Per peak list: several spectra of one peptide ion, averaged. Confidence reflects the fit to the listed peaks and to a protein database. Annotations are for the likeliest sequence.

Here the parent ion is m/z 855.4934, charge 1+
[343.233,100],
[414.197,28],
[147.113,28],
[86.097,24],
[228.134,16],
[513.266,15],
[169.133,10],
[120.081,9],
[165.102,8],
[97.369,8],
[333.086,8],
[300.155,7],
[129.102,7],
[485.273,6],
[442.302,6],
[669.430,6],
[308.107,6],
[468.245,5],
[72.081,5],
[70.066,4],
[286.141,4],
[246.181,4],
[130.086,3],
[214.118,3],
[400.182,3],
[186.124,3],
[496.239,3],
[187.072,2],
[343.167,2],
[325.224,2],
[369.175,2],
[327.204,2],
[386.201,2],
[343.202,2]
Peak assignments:
147.113 y(1) +K
246.181 y(2) +V
343.233 y(3) +P
442.302 y(4) +V
669.430 y(6) +LN
187.072 b(2) +AD
300.155 b(3) +L
414.197 b(4) +N
513.266 b(5) +V
129.102 y(1)-H2O
325.224 y(3)-H2O
496.239 b(5)-NH3
386.201 a(4)
485.273 a(5)
186.124 internal NV-CO
214.118 internal NV
228.134 internal LN
327.204 internal LNV
70.066 immonium P
72.081 immonium V
86.097 immonium L/I
Proposed peptide: ADLNVPVK
Est. probability: 0.99
Could also be: none in contention
Chemical formula: C38H66N10O12 | Theoretical neutral mass: 854.4862 Da | Matched intensity: 79% | From protein: Phosphoglycerate kinase (pgk, P0A799) | Location: 20-27 | Order not fixed by the main ion series: A1-D2

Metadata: The sample derives from Escherichia coli. Peptides were fragmented with HCD.